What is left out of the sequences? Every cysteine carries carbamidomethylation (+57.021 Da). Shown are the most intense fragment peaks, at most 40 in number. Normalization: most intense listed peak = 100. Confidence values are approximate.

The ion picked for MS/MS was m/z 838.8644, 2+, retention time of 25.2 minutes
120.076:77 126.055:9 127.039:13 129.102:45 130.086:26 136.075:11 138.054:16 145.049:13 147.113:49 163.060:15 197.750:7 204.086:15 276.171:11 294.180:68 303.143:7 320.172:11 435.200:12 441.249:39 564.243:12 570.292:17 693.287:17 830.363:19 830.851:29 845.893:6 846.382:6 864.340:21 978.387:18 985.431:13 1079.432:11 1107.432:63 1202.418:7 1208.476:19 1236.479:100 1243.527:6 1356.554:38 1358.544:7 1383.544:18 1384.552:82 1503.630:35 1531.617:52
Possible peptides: {"YRDEEGNNEEFFK": "99%"}
Modifications: none
Precursor mass error: +1.7 ppm
Share of listed intensity explained: 55%
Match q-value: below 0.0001
Protein: Chitin synthase (SMACR_03109, A0A8S8ZZ70)
Location: 174-186
Observed mass: 1675.714 Da
Identified fragments: {"y1": 147.113, "y2": 294.180, "y3": 441.249, "y4": 570.292, "b2": 320.172, "b3": 435.200, "b4": 564.243, "b5": 693.287, "b7": 864.340, "b8": 978.387, "b9": 1107.432, "b10": 1236.479, "b11": 1383.544, "y1-18": 129.102, "y1-17": 130.086, "y2-18": 276.171, "b2-17": 303.143, "a9": 1079.432, "a10": 1208.476, "Y immonium": 136.075}

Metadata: Species sampled: Sordaria macrospora. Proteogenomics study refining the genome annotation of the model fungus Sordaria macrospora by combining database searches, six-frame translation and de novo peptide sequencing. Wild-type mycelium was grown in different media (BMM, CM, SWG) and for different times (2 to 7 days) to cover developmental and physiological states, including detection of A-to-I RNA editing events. Conditions of this sample: strain: R19027 (wild type); genotype: wild type; genome: PRJNA391581; material: mycelium; time: 7 days; medium: BMM liquid medium; method: trypsin digestion, pH 8. For digestion, trypsin was used.